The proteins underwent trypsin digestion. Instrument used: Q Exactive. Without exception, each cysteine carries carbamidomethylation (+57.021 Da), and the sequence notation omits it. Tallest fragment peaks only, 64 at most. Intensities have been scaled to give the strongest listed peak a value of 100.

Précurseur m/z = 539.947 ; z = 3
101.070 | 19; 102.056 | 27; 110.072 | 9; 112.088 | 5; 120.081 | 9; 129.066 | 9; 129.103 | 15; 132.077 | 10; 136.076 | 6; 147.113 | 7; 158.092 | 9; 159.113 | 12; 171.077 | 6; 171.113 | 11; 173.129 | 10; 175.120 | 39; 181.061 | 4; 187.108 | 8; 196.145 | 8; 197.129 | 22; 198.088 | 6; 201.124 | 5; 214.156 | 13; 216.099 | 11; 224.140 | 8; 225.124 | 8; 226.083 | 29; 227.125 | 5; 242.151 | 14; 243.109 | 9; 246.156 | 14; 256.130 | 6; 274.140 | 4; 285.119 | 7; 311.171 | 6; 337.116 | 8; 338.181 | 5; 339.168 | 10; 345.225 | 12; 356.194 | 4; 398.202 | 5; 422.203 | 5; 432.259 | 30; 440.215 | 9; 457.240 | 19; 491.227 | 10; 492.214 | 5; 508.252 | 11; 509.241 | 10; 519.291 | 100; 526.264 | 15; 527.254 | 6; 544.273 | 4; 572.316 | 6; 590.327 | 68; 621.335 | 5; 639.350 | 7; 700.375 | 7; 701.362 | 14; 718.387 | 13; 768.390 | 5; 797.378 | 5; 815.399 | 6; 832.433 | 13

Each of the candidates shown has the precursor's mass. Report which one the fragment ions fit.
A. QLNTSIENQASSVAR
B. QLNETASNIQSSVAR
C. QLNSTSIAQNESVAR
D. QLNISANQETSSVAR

A - QLNTSIENQASSVAR.

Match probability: 0.99
Peaks accounted for: 101.07: a1 | 102.06: imm E | 112.09: imm R-NH3 | 158.09: y1-NH3 | 159.11: SV-CO internal | 171.11: VA internal | 173.13: SI-CO internal | 175.12: y1 | 187.11: SV internal | 198.09: NT-H2O internal | 201.12: SI internal | 214.16: a2 | 216.10: NT internal | 224.14: b2-H2O | 225.12: b2-NH3 | 242.15: b2 | 243.11: NQ internal | 246.16: y2 | 256.13: SSV-H2O internal | 274.14: SSV internal | 338.18: b3-H2O | 339.17: b3-NH3 | 345.23: y3 | 356.19: b3 | 432.26: y4 | 440.22: b4-NH3 | 457.24: b4 | 519.29: y5 | 526.26: b5-H2O | 544.27: b5 | 572.32: y6-H2O | 590.33: y6 | 639.35: b6-H2O | 700.38: y7-H2O | 701.36: y7-NH3 | 718.39: y7 | 768.39: b7-H2O | 815.40: y8-NH3 | 832.43: y8